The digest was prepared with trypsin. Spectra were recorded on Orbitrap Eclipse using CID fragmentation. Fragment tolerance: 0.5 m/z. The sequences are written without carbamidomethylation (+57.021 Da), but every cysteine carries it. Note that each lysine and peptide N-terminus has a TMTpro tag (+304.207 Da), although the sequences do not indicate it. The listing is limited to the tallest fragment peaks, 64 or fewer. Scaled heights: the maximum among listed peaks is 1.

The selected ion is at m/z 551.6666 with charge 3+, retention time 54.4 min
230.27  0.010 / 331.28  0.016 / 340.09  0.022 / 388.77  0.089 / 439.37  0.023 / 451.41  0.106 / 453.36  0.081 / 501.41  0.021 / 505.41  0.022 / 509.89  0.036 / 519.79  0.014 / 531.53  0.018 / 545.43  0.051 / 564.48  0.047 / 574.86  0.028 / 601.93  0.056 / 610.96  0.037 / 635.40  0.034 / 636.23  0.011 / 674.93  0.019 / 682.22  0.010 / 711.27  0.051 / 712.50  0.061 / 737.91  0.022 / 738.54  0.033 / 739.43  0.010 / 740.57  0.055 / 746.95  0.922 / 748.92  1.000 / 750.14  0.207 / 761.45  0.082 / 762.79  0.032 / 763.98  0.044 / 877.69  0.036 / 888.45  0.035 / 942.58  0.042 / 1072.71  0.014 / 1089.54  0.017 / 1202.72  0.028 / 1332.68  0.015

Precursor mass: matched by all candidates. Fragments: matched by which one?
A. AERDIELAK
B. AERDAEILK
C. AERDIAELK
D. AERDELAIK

The answer is AERDELAIK, option D. Counting the matched b and y ions gives 11 for A, 12 for B, 12 for C and 16 for D.

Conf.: 0.99
Peaks accounted for:
* 451.41 = y_1
* 564.48 = y_2
* 635.40 = y_3
* 877.69 = y_5
* 439.37 = y_5^2
* 574.86 = y_7^2
* 505.41 = b_2
* 388.77 = b_4^2
* 453.36 = b_5^2
* 509.89 = b_6^2
* 545.43 = b_7^2
* 1202.72 = b_8
* 601.93 = b_8^2
* 888.45 = b_5-NH3
* 636.23 = y_3 isotope